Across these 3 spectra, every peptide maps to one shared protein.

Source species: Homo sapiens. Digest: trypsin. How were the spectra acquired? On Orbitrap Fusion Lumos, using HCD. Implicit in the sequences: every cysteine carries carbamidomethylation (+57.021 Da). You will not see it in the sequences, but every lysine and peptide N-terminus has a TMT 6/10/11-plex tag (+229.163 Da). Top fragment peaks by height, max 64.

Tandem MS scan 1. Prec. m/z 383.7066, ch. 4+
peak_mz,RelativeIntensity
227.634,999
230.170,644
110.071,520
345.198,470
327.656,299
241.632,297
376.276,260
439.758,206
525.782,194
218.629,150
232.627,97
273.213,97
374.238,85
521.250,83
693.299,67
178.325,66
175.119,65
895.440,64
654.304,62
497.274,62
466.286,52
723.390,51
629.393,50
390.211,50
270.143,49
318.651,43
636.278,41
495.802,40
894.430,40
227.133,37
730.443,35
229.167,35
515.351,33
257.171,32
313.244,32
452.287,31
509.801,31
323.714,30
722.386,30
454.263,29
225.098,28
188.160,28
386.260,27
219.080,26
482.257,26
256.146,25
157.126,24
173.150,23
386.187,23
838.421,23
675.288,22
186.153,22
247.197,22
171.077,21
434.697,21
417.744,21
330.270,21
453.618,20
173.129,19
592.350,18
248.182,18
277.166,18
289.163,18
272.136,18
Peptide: DHGDMTNRK
Probability correct: 99%
Assigned peaks: y1 at 376.276; y3++ at 323.714; y4++ at 374.238; y5++ at 439.758; y6++ at 497.274; y7++ at 525.782; b1 at 345.198; b2 at 482.257; b2++ at 241.632; b3++ at 270.143; b4 at 654.304; b4++ at 327.656; b8+++ at 386.187; y2-NH3 at 515.351; y3-NH3 at 629.393; y4-NH3 at 730.443; b2-H2O++ at 232.627; b4-H2O++ at 318.651; b6-H2O++ at 434.697; a2 at 454.263; imm. H at 110.071; whole tag at 230.170

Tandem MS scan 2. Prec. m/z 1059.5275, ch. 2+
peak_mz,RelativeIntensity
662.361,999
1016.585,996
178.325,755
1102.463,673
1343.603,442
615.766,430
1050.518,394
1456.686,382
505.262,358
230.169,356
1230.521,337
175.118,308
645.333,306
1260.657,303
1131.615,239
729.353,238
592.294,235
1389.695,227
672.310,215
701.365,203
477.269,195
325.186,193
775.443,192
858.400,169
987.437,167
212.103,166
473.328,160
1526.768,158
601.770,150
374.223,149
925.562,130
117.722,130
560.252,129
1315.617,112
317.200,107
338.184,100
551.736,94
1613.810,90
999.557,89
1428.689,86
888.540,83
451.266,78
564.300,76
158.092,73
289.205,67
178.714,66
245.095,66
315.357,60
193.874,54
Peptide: SGMSHEEDQLIPNLYR
Probability correct: 99%
Assigned peaks: y1 at 175.118; y2 at 338.184; y3 at 451.266; y5 at 662.361; y6 at 775.443; y8 at 1016.585; y9 at 1131.615; y10 at 1260.657; y11 at 1389.695; y12 at 1526.768; b1 at 317.200; b2 at 374.223; b3 at 505.262; b4 at 592.294; b5 at 729.353; b6 at 858.400; b7 at 987.437; b8 at 1102.463; b8++ at 551.736; b9 at 1230.521; b9++ at 615.766; b10 at 1343.603; b10++ at 672.310; b11 at 1456.686; y1-NH3 at 158.092; y5-NH3 at 645.333; y8-NH3 at 999.557; a1 at 289.205; a3 at 477.269; a4 at 564.300; a10 at 1315.617; a11 at 1428.689; p-H2O++ at 1050.518; internal PN at 212.103; internal IPN at 325.186; whole tag at 230.169

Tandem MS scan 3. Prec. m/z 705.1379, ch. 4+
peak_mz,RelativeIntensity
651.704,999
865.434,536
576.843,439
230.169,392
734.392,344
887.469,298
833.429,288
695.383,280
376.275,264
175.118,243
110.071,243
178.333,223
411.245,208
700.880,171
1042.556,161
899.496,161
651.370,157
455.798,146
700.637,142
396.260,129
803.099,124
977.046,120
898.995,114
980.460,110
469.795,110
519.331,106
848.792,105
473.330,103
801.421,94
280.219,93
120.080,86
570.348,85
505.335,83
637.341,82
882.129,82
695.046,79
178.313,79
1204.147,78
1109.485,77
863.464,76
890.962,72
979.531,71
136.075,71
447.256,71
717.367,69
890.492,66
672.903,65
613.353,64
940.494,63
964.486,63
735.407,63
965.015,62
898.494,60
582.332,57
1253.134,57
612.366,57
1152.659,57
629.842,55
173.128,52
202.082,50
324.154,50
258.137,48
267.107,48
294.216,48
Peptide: KFGFVDAQKEDMPPEHVR
Probability correct: 99%
Assigned peaks: y1 at 175.118; y3 at 411.245; y5 at 637.341; y6 at 734.392; y7 at 865.434; y8 at 980.460; y12++ at 833.429; b1++ at 294.216; b3++ at 396.260; b4++ at 469.795; b5++ at 519.331; b6++ at 576.843; b7++ at 612.366; b9+++ at 570.348; b11++ at 977.046; b11+++ at 651.704; b12+++ at 695.383; b15++ at 1204.147; b15+++ at 803.099; b16+++ at 848.792; y6-NH3 at 717.367; p-H2O++++ at 700.637; p-NH3++++ at 700.880; internal EH at 267.107; internal PPE at 324.154; imm. H at 110.071; imm. F at 120.080; whole tag at 230.169

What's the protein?
Pre-mRNA-processing-splicing factor 8 (PRPF8, Q6P2Q9).